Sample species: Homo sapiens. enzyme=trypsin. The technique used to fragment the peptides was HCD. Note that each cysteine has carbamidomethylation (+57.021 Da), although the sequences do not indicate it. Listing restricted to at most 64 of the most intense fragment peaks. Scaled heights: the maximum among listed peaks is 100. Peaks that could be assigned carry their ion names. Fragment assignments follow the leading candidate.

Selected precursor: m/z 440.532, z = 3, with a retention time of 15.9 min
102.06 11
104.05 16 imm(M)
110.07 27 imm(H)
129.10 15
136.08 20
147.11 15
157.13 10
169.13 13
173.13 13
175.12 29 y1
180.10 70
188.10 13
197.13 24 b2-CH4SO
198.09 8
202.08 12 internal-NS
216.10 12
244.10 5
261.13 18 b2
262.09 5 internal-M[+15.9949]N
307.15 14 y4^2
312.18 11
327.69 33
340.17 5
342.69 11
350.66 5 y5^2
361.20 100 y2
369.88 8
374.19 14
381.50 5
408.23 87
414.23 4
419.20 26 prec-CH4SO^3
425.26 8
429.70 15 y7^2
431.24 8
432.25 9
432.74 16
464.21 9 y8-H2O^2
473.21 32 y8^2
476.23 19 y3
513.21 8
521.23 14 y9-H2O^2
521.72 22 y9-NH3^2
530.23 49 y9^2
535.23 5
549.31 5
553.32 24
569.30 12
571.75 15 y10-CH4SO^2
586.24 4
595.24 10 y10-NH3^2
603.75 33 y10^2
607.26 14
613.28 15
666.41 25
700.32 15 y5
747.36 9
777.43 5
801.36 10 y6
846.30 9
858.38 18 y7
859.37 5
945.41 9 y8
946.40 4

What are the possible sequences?
LM[+15.9949]NSGTSHDWR - 0.99

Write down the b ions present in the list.
b2.

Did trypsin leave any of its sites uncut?
None.

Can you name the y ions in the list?
y1, y2, y3, y4, y5, y6, y7, y8, y9 and y10.